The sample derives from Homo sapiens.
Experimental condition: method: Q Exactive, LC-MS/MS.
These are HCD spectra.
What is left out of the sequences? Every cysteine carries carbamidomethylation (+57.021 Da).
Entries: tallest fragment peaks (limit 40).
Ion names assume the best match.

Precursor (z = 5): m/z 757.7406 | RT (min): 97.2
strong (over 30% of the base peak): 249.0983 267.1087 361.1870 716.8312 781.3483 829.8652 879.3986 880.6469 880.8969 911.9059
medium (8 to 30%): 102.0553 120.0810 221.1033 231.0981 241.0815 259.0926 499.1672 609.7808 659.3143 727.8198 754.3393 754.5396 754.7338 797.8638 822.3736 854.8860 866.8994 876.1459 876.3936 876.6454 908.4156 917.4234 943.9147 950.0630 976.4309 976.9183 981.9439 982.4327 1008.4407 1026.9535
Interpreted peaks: y6++ = 361.1870; y11++ = 609.7808; y12++ +V = 659.3143; y14++ +ED = 781.3483; y15++ +F = 854.8860; y16++ +N = 911.9059; y17++ +E = 976.4309; y18++ +T = 1026.9535; b2+ +EH = 267.1087; b17++ = 866.8994; b18++ +T = 917.4234; b19++ +E = 981.9439; b2-H2O+ = 249.0983; b16-H2O++ = 822.3736; b18-H2O++ = 908.4156; a1+ = 102.0553; parent-NH3^5 = 754.3393; int TE = 231.0981; int EE-H2O = 241.0815; int EE = 259.0926; immonium F = 120.0810; parent-NH3^5 iso1 = 754.5396; parent-NH3^5 iso2 = 754.7338
Best candidate: EHPGGEEVLREQAGGDATENFEDVGHSTDAREMSK
Confidence in the match: 90%
Molecular formula: C154H238N48O62S
Backbone bonds with an ion: 9 of 34
From protein: Cytochrome b5 (CYB5A, P00167)
Species: Homo sapiens
Residues the ladder does not order: E1-H2, P3-A17, E22-D23, G25-D29, A30-K35